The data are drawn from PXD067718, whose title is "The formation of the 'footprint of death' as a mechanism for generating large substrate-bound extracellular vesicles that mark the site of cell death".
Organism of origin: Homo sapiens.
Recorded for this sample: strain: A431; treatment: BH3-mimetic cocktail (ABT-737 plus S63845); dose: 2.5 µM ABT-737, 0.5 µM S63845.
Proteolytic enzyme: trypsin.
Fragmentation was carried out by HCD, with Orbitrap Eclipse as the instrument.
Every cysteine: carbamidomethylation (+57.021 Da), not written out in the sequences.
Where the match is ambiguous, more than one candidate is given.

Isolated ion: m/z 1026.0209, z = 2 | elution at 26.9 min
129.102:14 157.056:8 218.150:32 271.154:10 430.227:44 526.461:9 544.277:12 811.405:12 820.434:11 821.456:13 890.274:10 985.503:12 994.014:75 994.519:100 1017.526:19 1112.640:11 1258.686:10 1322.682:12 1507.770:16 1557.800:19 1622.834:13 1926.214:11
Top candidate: NRHEIAVM[Oxidation]LLEGGANPDAK - 90%
Mods: oxidation on M8; Calculated mass: 2050.0266 Da; Explained intensity: 82%; Source protein: 26S proteasome non-ATPase regulatory subunit 10 (PSMD10, O75832); Protein positions: 117-135; Precursor neutral mass: 2050.027 Da
Ions assigned: 129.102 y1-H2O | 218.150 y2 | 271.154 b2 | 430.227 y4 | 544.277 y5 | 811.405 b15(2+) | 820.434 b7 | 994.014 precursor-CH4SO(2+) | 994.519 precursor-CH4SO(2+) 13C | 1017.526 precursor-NH3(2+) | 1258.686 b11-CH4SO | 1322.682 b11 | 1507.770 b14 | 1557.800 b15-CH4SO